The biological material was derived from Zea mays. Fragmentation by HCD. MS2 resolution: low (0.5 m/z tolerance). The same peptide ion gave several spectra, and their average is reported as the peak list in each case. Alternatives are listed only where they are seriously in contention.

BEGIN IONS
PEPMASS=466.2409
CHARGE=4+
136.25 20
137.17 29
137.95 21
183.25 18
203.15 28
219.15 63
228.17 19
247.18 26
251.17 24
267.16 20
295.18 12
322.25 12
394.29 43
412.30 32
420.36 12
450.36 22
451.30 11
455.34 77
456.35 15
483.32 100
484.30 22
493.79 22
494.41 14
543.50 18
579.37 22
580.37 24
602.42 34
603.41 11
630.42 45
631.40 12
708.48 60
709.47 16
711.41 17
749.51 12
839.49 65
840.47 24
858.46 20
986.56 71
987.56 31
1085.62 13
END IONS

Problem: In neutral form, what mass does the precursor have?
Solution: Take the m/z, subtract 1.00728, multiply what remains by 4, and you get 1860.934 Da.

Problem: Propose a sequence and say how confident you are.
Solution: RAPSAFFVFMEEFRK, probability 0.99

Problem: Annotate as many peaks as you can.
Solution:
b(2): 228.17
b(4)-H2O: 394.29
b(4): 412.30
y(6)^2: 420.36
y(3): 450.36
b(5): 483.32
b(5) M+1: 484.30
y(7)^2: 493.79
y(8)^2: 543.50
y(4): 579.37
a(6): 602.42
b(6): 630.42
b(6) M+1: 631.40
y(5): 708.48
y(5) M+1: 709.47
y(6): 839.49
y(6) M+1: 840.47
b(14)^2: 858.46
y(7): 986.56
y(7) M+1: 987.56
y(8): 1085.62

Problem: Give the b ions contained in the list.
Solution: b2, b4, b5, b6 and b14.

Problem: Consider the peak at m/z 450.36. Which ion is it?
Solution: Identity of m/z 450.36: y(3) - the last 3 residues (FRK), charge 1+.

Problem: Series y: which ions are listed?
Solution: y3, y4, y5, y6, y7 and y8.

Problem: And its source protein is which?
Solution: DNA-binding protein MNB1B (MNB1B, P27347), residues 43 to 57.